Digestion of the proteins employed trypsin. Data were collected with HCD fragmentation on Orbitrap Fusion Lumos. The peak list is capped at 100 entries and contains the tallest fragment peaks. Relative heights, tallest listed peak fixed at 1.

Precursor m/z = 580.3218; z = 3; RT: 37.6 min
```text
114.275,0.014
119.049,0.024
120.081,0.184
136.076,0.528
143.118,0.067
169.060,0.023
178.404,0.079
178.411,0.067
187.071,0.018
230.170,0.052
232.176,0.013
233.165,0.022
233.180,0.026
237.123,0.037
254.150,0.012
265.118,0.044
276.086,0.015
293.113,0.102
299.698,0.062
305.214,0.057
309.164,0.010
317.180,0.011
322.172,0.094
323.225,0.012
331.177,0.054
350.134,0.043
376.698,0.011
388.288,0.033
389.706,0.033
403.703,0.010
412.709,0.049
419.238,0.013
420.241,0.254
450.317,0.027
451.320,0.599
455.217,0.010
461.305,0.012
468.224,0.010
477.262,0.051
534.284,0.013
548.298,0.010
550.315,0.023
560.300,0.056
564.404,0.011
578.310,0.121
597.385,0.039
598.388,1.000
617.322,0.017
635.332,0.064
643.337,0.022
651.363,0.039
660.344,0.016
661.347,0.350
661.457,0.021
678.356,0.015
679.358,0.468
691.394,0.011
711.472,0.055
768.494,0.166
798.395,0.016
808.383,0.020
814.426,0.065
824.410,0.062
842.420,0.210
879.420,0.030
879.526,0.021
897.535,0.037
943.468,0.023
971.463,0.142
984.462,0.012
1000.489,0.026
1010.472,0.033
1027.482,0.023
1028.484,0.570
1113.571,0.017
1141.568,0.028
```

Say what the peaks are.
y1 +K(tmtpro): 451.32
y2 +F: 598.39
y2++: 299.70
y3 +I: 711.47
y4 +G: 768.49
y5 +E: 897.54
b1 +(tmtpro)-N(deam): 420.24
b2 +G: 477.26
b3 +T: 578.31
b4 +T: 679.36
b5 +Y: 842.42
b6 +E: 971.46
b7 +G: 1028.48
b8 +I: 1141.57
y5-H2O: 879.53
y9-H2O++: 651.36
b3-H2O: 560.30
b4-H2O: 661.35
b5-H2O: 824.41
b7-H2O: 1010.47
a3: 550.32
a5: 814.43
a6: 943.47
a7: 1000.49
a8: 1113.57
EG-H2O internal: 169.06
EG internal: 187.07
TY-CO internal: 237.12
TY internal: 265.12
YE internal: 293.11
YEG internal: 350.13
imm. F: 120.08
imm. Y: 136.08
intact tag: 305.21

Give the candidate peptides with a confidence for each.
(tmtpro)-N(deam)GTTYEGIFK(tmtpro)
Reliability: 0.99

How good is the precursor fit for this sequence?
Computed m/z 580.3218, giving +0.1 ppm error.

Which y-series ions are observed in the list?
y1, y2, y3, y4 and y5.